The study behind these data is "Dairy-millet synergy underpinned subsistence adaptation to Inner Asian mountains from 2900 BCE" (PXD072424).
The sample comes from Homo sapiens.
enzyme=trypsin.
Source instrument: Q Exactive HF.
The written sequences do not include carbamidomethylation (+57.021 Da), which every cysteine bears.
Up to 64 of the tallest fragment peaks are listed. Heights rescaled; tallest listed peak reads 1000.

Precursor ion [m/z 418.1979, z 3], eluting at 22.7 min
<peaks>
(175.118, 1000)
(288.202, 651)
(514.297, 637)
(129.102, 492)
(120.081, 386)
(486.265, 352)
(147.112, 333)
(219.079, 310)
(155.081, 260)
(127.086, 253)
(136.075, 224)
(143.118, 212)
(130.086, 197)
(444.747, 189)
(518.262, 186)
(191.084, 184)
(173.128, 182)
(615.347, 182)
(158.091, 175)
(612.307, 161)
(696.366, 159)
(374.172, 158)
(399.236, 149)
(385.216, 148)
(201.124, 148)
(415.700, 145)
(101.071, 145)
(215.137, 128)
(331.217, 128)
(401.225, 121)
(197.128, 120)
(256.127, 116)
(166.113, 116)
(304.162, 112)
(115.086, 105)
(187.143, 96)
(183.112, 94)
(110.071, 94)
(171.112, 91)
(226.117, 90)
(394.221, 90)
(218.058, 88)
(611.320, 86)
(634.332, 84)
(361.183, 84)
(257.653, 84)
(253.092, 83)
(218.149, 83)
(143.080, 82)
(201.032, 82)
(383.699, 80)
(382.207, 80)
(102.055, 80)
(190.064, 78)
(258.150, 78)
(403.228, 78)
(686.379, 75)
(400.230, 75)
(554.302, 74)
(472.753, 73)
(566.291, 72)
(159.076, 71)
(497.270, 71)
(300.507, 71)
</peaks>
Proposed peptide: GCM(+15.99)TLEVN(+0.98)RR
Match confidence: very high
Other contenders: none in contention
Modified residues: oxidation on M3 and deamidation on N8; Molecular formula: C48H85N17O18S2; Calculated monoisotopic mass: 1251.5700 Da; Intensity explained: 24%; Cleavages seen: 5 of 9; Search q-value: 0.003; Protein: Growth arrest-specific protein 6 (GAS6, Q14393); Species: Homo sapiens; Order not fixed by the main ion series: G1-C2, L5-N8
Peak labels: 102.055 -> imm. E, 158.091 -> y1-NH3, 166.113 -> y2(2+), 175.118 -> y1, 190.064 -> a2, 218.058 -> b2, 331.217 -> y2, 385.216 -> y6-H2O(2+), 394.221 -> y6(2+), 444.747 -> y7(2+), 486.265 -> y8-CH4SO(2+), 518.262 -> y8(2+)